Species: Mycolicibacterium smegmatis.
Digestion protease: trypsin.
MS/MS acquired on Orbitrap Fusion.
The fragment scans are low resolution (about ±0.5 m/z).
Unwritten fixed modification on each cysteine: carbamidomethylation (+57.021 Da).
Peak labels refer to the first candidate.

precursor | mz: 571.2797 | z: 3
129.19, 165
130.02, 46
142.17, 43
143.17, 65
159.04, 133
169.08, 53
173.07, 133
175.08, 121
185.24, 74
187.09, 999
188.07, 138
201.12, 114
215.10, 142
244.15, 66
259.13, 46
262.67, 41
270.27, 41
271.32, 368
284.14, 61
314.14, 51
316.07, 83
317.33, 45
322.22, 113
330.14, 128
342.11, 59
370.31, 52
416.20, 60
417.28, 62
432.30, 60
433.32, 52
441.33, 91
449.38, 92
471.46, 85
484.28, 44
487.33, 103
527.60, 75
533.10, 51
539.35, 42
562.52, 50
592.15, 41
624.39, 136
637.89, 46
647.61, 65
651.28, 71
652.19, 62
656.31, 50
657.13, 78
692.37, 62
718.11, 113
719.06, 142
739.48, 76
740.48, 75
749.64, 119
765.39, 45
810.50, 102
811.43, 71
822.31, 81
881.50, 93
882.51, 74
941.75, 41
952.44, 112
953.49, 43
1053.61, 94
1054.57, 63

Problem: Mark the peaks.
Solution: 175.08 y1, 487.33 y4, 624.39 y5, 739.48 y6, 370.31 y6²⁺, 810.50 y7, 881.50 y8, 441.33 y8²⁺, 952.44 y9, 1053.61 y10, 656.31 y12²⁺, 749.64 y14²⁺, 215.10 b2, 330.14 b3, 201.12 b4²⁺, 187.09 a2, 953.49 y9 iso1, 1054.57 y10 iso1

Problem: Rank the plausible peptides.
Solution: TLDAEETAAADHALQR, 99%